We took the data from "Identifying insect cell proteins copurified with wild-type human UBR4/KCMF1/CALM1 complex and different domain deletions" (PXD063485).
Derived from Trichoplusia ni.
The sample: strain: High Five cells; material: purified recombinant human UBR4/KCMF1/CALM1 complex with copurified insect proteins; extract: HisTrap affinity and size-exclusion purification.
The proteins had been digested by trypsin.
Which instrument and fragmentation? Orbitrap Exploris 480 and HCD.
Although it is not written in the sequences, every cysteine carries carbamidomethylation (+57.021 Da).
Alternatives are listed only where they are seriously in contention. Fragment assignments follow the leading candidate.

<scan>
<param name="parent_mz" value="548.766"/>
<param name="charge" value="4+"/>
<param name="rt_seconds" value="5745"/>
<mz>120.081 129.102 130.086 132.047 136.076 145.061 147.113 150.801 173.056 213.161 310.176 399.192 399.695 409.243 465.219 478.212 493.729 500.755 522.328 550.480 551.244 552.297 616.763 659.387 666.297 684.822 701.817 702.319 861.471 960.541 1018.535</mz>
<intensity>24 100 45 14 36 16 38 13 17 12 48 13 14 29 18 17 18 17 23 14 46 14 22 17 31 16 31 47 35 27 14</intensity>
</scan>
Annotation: y1-18 (129.102), y2 (310.176), b12^2+ isotope (702.319), b9^2+ (551.244), y1-17 (130.086), y1 (147.113), immonium Y (136.076), y7 (861.471), b12^2+ (701.817), b11^2+ (666.297), y3 (409.243), y8 (960.541), immonium F (120.081), y4 (522.328), b10^2+ (616.763), y5 (659.387), b2 (173.056), a2 (145.061), int(LV) (213.161)
Putative peptide: DGMLDRHEFMVAMHLVYK - almost certain
Chemical formula: C97H150N26O26S3
Monoisotopic mass: 2191.0377 Da
Explained intensity: 78%
Bonds covered: 10 of 17
Protein: Epidermal growth factor receptor substrate 15-like 1 (LOC113501223, A0A7E5WBN4)
Organism: Trichoplusia ni
Precursor neutral mass: 2191.035 Da
Order not fixed by the main ion series: D1-G2, M3-F9